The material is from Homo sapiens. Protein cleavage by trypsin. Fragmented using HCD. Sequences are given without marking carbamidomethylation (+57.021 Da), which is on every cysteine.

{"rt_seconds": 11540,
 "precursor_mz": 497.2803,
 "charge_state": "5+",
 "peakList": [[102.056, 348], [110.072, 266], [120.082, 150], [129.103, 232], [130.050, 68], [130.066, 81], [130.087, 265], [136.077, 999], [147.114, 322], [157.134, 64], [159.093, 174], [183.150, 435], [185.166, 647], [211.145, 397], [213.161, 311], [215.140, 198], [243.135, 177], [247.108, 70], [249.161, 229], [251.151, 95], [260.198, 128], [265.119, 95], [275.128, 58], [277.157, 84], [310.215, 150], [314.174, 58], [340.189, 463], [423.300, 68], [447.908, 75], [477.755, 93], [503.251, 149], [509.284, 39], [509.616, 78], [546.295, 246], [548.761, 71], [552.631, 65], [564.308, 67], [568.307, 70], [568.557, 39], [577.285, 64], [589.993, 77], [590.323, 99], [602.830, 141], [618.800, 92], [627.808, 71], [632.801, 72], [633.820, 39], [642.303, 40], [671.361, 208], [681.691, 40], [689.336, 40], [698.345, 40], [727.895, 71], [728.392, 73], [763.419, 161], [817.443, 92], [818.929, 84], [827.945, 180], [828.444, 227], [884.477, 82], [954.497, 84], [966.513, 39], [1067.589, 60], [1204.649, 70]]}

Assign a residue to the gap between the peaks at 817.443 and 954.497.
gap=137.054; residue=histidine (H); residue mass=137.059

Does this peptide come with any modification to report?
No modification to report.

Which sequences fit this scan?
VIPLEYLEAIHHLHEEWLIK [confident]

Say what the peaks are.
y1 147.114, y2 260.198, y6 817.443, y7 954.497, y7^2+ 477.755, y8 1067.589, y9 1204.649, y9^2+ 602.830, y10^2+ 671.361, y10^3+ 447.908, y11^2+ 727.895, y12^2+ 763.419, y12^3+ 509.284, y13^2+ 827.945, y14^2+ 884.477, y14^3+ 589.993, b2 213.161, b3 310.215, b4 423.300, y1-18 129.103, y1-17 130.087, y13-18^2+ 818.929, a2 185.166, IP-28 internal 183.150, IP internal 211.145, LE-28 internal 215.140, LE internal 243.135, YL-28 internal 249.161, IH internal 251.151, HH internal 275.128, YL internal 277.157, LEA internal 314.174, PLE internal 340.189, PLEY internal 503.251, imm E 102.056, imm H 110.072, imm Y 136.077, imm W 159.093, y14^3+ 13C 590.323, y11^2+ 13C 728.392, y13^2+ 13C 828.444

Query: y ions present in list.
y1, y2, y6, y7, y8, y9, y10, y11, y12, y13 and y14.